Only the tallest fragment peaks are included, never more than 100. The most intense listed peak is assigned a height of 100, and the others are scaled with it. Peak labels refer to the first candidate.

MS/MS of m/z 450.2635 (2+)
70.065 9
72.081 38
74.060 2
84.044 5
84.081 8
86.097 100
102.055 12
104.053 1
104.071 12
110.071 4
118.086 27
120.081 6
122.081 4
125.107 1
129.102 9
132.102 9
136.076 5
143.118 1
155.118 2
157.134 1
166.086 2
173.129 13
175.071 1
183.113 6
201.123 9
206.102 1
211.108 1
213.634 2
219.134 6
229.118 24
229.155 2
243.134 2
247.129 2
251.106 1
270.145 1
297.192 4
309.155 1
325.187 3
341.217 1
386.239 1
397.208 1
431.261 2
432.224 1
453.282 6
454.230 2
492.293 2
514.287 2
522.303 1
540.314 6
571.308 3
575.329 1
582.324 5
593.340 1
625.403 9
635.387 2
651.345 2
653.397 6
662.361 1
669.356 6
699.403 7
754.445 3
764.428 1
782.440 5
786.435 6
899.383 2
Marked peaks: 118.086 = y1 | 247.129 = y2 | 514.287 = y5 | 571.308 = y6 | 699.403 = y7 | 786.435 = y8 | 201.123 = b2 | 386.239 = b4 | 540.314 = b6 | 653.397 = b7 | 782.440 = b8 | 229.118 = y2-H2O | 183.113 = b2-H2O | 522.303 = b6-H2O | 635.387 = b7-H2O | 764.428 = b8-H2O | 173.129 = a2 | 625.403 = a7 | 754.445 = a8 | 243.134 = int. LE | 325.187 = int. GPGL | 397.208 = int. PGLE | 70.065 = imm. P | 72.081 = imm. V | 84.044 = imm. E-H2O | 84.081 = imm. K-NH3 | 86.097 = imm. L/I | 102.055 = imm. E
Best candidate: LSKGPGLEV - near certain, 99%
Modifications: none; Theoretical neutral mass: 898.5124 Da; Error: +0.1 ppm; Matched intensity: 73%; Bonds covered: 7 of 8; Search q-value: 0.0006; Measured neutral mass: 898.512 Da; Order not shown by the fragments: P5-G6

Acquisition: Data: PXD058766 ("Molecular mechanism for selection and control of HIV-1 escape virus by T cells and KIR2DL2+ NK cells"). Species listed for the study: Homo sapiens and Human immunodeficiency virus 1. The study examines how HLA-C*12:02-restricted CD8+ T cells select an HIV-1 Pol escape mutant (PolV472A) and how KIR2DL2+ NK cells recognise cells infected with it. HLA class I immunopeptidomes were profiled from CD4.221-C*12:02 cells infected with wild-type NL4-3 or the PolV472A mutant virus, each sample split into odd and even HPLC fraction pools. Recorded for this sample: strain: CD4.221-C*12:02; material: B lymphoblastoid cells; treatment: HIV-1 NL4-3 PolV472A infection; genotype: virus Pol V472A mutant; time: 3 days post infection; extract: HLA class I peptides (W6/32 immunoprecipitation); fraction: odd fraction pool. Take into account that no protease digestion was applied to these peptides. MS/MS acquired on Q Exactive HF.